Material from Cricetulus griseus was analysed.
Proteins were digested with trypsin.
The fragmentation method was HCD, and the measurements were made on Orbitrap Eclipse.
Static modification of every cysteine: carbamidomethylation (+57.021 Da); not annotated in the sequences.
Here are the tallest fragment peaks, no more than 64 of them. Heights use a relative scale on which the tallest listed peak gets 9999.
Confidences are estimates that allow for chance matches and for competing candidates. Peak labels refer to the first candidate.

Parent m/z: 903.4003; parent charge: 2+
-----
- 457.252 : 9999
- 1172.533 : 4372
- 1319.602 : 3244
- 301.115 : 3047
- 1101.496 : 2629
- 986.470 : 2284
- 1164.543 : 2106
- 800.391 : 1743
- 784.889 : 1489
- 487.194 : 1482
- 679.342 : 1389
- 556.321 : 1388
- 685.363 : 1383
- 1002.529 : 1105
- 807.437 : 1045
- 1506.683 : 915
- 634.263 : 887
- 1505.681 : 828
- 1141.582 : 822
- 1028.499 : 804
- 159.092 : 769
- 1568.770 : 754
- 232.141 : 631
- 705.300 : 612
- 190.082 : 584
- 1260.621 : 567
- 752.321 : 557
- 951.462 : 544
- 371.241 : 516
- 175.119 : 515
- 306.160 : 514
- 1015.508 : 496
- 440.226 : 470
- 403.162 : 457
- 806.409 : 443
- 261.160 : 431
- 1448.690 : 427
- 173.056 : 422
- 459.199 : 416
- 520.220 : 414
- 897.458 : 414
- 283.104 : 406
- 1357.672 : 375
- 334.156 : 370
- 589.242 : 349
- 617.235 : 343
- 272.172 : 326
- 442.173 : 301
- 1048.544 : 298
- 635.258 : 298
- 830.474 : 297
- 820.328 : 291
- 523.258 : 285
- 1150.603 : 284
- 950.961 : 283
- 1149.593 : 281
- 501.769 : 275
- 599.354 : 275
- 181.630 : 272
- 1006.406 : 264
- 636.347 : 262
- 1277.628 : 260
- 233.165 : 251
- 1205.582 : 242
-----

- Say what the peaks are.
  - y1, 175.119
- y2, 232.141
- y4, 457.252
- y5, 556.321
- y6, 685.363
- y7, 800.391
- y8, 986.470
- y9, 1101.496
- y10, 1172.533
- y11, 1319.602
- y12, 1505.681
- b2, 173.056
- b3, 301.115
- b4, 487.194
- b5, 634.263
- b6, 705.300
- b7, 820.328
- b8, 1006.406
- y4-NH3, 440.226
- b3-H2O, 283.104
- b5-NH3, 617.235
- a4, 459.199
- int. WF-CO, 306.160
- int. WF, 334.156
- int. WFAD, 520.220
- imm W, 159.092
- y12 13C, 1506.683

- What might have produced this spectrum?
  DGQWFADWDEVPQGR, probability 0.99

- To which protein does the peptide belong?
  tRNA (cytosine(34)-C(5))-methyltransferase (Nsun2, A0A8C2LF44), residues 368 to 382.

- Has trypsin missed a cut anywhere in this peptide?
  Missed cleavages: none.

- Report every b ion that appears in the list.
  b2, b3, b4, b5, b6, b7 and b8.

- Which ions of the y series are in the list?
  y1, y2, y4, y5, y6, y7, y8, y9, y10, y11 and y12.